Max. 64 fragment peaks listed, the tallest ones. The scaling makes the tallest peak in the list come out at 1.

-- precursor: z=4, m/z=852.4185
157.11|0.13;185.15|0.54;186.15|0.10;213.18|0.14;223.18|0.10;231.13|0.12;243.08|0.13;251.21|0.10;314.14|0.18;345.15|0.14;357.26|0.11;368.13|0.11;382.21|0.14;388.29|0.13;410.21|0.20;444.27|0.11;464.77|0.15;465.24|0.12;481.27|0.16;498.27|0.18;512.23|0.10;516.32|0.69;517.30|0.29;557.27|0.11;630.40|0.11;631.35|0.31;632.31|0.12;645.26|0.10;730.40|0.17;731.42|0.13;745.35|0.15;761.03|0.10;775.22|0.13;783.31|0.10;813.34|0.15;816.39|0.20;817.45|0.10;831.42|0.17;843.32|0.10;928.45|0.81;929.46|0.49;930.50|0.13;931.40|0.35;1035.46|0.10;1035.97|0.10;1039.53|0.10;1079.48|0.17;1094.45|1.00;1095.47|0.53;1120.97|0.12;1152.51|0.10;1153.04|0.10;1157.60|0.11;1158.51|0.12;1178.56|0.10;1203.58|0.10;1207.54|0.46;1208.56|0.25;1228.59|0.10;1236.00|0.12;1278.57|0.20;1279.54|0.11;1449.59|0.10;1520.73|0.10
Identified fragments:
- 516.32: y5+
- 631.35: y6+ +D
- 730.40: y7+ +V
- 831.42: y8+ +T
- 928.45: y9+ +P
- 464.77: y9++
- 1157.60: y11+ +TQ
- 1228.59: y12+ +A
- 843.32: y16++
- 1152.51: y22++
- 213.18: b2+ +VI
- 557.27: b5+ +DDN
- 498.27: y5-H2O+
- 1207.54: y23-H2O++
- 185.15: a2+
- 1039.53: b19++ or y10-NH3+
- 517.30: y5+ 13C
- 632.31: y6+ 13C
- 929.46: y9+ 13C
Suggested sequence: VIDDNFGLTEGLM[+15.9949]TTVHAM[+15.9949]TATQPTVDGPSKK (prob. 0.90)
Modifications: oxidation on M13 and oxidation on M19 | Monoisotopic mass: 3405.6432 Da | Precursor error: +0.5 ppm | Matched intensity: 41% | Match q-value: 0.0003 | Stretches of unproven order: V1-I2, D3-N5, F6-E10, G11-V16, H17-T20, T22-Q23, G28-K32

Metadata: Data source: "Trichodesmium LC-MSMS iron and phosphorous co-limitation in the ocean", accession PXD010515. The material is from Trichodesmium erythraeum IMS101. Proteins were digested with trypsin. Instrument of acquisition: Orbitrap Fusion. Low-resolution MS/MS; allow 0.5 m/z on fragment masses.